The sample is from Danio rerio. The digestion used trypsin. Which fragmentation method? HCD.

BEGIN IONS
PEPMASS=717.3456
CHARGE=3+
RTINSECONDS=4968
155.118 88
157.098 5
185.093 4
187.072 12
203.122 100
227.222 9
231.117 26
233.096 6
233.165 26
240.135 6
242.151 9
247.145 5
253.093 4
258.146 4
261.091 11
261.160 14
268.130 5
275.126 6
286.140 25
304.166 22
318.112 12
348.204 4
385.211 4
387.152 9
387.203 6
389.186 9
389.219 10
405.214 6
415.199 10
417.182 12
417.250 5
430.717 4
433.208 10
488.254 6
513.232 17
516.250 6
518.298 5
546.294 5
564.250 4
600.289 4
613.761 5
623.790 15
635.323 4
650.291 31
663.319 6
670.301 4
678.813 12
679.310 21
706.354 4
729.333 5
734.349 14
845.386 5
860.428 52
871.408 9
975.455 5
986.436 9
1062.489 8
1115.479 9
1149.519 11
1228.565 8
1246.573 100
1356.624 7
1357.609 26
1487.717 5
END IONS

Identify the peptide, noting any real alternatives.
VMEGVFIQPSSDPIHHDEL [99%]

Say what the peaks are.
157.098 [internal GV]; 185.093 [internal PS]; 187.072 [internal EG]; 203.122 [a2]; 231.117 [b2]; 233.096 [internal ME-CO]; 233.165 [internal FI-CO]; 242.151 [internal IQ]; 247.145 [internal VF]; 253.093 [internal HD]; 261.091 [internal ME]; 261.160 [internal FI]; 268.130 [internal EGV-H2O]; 275.126 [internal HH]; 286.140 [internal EGV]; 304.166 [internal GVF]; 318.112 [internal MEG]; 348.204 [internal PIH]; 387.152 [internal PSSD]; 389.186 [a4]; 389.219 [internal FIQ]; 417.182 [b4]; 417.250 [internal GVFI]; 430.717 [y7²⁺]; 433.208 [internal EGVF]; 488.254 [a5]; 513.232 [y4]; 516.250 [b5]; 600.289 [internal PIHHD]; 623.790 [y11²⁺]; 635.323 [a6]; 650.291 [y5]; 663.319 [b6]; 678.813 [y12-H2O²⁺]; 679.310 [y12-NH3²⁺]; 729.333 [internal PIHHDE]; 860.428 [y7]; 975.455 [y8]; 1062.489 [y9]; 1149.519 [y10]; 1228.565 [y11-H2O]; 1246.573 [y11]; 1356.624 [y12-H2O]; 1357.609 [y12-NH3]; 1487.717 [y13]